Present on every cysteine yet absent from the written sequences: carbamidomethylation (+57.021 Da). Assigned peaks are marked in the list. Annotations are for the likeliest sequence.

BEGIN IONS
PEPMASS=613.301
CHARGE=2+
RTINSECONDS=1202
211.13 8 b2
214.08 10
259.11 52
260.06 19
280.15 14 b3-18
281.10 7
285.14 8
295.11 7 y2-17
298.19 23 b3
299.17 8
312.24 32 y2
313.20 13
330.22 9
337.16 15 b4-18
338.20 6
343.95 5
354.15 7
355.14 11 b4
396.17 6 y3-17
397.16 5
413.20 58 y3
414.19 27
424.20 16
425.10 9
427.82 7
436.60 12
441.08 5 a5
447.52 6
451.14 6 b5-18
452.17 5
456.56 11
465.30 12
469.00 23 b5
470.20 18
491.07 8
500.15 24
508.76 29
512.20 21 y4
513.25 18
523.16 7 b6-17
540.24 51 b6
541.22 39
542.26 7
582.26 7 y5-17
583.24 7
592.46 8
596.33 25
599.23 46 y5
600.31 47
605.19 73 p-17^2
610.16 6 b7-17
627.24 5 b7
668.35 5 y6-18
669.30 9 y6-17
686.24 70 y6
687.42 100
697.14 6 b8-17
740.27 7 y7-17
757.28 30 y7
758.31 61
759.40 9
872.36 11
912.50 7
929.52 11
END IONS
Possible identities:
#1 [Gln->pyro-Glu]-QVSGNASSVTHR (very strong, 99%)
Theoretical neutral mass: 1224.5847 Da; Share of listed intensity explained: 45%; Backbone bonds with an ion: 9 of 11; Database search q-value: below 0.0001; From protein: Stage 0 sporulation protein A (spo0A, P06534); Residues: 121-132; Taxon: Bacillus subtilis; Neutral mass: 1224.587 Da; Residues whose order the peaks leave open: Q1-V2, H11-R12

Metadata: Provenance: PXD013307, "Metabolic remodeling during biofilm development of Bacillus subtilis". The sample originates from Bacillus subtilis subsp. subtilis NCIB 3610 = ATCC 6051 = DSM 10. The sample: strain: NCIB 3610; material: pellicle biofilm cells; time: 32 h. Protease for the digest: trypsin. Fragmentation was done with HCD. Low-resolution MS/MS; allow 0.5 m/z on fragment masses.